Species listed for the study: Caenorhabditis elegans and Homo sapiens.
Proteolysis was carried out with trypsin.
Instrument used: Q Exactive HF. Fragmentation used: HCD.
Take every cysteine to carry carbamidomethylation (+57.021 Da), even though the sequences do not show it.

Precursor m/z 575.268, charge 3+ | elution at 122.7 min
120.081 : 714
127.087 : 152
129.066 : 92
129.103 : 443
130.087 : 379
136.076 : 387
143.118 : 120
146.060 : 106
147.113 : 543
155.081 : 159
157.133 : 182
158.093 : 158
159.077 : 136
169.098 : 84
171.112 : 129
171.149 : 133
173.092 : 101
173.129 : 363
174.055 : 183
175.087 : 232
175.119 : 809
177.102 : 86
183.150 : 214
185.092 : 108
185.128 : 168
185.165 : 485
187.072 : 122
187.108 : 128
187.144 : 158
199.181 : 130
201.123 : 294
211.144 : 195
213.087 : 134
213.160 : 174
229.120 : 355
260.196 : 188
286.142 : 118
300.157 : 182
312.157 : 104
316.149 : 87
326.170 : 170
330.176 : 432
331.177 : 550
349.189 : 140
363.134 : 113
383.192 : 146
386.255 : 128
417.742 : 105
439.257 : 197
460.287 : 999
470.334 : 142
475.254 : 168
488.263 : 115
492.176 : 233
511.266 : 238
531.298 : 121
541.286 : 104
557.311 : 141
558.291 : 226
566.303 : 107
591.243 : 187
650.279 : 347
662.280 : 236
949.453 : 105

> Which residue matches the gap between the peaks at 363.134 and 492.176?
The gap comes to 129.042. The residue that fits is glutamate (E), residue mass 129.043.

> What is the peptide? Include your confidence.
M(ox)SQEVAIDALGDEW(ox)K
How sure: fairly confident, 90%

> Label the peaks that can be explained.
y(1)-H2O+ = 129.10 | y(1)-NH3+ = 130.09 | y(1)+ = 147.11 | y(2)-H2O+ = 331.18 | y(2)+ = 349.19 | b(3)+ = 363.13 | b(4)+ = 492.18 | b(5)+ = 591.24 | y(5)+ = 650.28 | b(6)+ = 662.28

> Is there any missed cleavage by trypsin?
Missed sites: 0.

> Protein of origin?
Small ribosomal subunit protein eS6 (rps-6, Q9NEN6, Caenorhabditis elegans), residues 32 to 46.

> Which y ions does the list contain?
y1, y2 and y5.